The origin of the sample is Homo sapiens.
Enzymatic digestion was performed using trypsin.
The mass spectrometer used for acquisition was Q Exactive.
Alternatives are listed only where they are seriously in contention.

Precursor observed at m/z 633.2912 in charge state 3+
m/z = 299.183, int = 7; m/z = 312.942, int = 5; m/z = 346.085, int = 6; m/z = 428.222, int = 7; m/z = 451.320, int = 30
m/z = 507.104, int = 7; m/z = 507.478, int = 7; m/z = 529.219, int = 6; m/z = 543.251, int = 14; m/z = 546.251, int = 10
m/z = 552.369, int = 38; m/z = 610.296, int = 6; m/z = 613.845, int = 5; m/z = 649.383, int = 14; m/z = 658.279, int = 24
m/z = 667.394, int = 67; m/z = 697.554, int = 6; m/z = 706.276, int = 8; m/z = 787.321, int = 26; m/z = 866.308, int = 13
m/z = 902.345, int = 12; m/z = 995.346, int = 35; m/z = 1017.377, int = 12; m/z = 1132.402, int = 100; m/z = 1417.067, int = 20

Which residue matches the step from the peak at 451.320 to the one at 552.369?
The match is threonine (T): gap 101.049, residue mass 101.048.

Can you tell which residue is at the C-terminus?
Lysine (K)

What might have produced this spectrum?
RAAEDDEDDDVDTK(tmtpro) (prob. 0.99)

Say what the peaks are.
451.320 = y1, 552.369 = y2, 667.394 = y3, 299.183 = b3, 428.222 = b4, 543.251 = b5, 658.279 = b6, 787.321 = b7, 902.345 = b8, 1017.377 = b9, 1132.402 = b10, 649.383 = y3-H2O, 346.085 = internal DDD

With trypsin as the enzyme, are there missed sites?
It contains 1, located after R1.